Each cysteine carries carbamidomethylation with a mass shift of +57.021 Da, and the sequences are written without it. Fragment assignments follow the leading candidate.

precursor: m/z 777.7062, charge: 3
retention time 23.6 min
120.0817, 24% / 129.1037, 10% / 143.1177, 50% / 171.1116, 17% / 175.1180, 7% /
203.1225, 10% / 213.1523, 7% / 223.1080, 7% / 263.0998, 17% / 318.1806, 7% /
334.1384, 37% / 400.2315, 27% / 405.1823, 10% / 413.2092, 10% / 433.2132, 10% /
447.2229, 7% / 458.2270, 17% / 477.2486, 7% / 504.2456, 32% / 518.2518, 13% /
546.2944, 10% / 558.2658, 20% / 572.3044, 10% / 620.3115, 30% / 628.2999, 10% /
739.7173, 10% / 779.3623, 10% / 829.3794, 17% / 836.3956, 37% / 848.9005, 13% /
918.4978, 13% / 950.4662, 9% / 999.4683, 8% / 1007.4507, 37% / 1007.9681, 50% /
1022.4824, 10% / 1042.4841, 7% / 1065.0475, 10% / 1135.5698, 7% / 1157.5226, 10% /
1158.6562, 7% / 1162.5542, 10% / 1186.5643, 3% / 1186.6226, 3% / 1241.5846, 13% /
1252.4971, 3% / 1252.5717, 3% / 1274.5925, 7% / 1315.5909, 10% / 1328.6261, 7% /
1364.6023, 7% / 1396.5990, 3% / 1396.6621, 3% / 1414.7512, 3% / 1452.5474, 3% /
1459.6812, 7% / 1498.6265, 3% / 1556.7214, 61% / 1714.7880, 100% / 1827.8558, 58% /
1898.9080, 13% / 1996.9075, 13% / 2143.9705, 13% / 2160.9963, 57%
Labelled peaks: 175.1180 y1+ +R; 400.2315 y4+ +PGA; 620.3115 y6+ +GY; 836.3956 y8+ +SE; 999.4683 y9+ +Y; 1241.5846 y11+ +NK; 1328.6261 y12+ +S; 1459.6812 y13+ +M; 1556.7214 y14+ +P; 829.3794 y15++ +T; 1714.7880 y16+ +G; 1827.8558 y17+ +L; 1898.9080 y18+ +A; 1007.4507 y19++ +D; 2160.9963 y20+ +F; 171.1116 b2+ +AV; 318.1806 b3+ +F; 433.2132 b4+ +D; 504.2456 b5+ +A; 848.9005 y16-H2O++; 1996.9075 y19-NH3+; 2143.9705 y20-NH3+; 1186.5643 b12-H2O+; 143.1177 a2+; 334.1384 int(FDA); 447.2229 int(FDAL); 120.0817 immonium F
Proposed peptide: AVFDALGTPMSNKYSEGYPGAR, very high
PTMs: none
Calculated monoisotopic mass: 2330.1001 Da
Explained intensity: 66%
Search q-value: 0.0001
Residues the ladder does not order: A1-V2, N12-K13, S15-E16, G17-Y18, P19-A21

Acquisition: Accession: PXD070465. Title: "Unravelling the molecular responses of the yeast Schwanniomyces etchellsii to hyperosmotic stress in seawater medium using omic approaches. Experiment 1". Conditions of this sample: organism: Schwanniomyces etchellsii; strain: CECT 11406; material: yeast cells. Digestion protease: trypsin. The spectra were recorded on TripleTOF 6600+.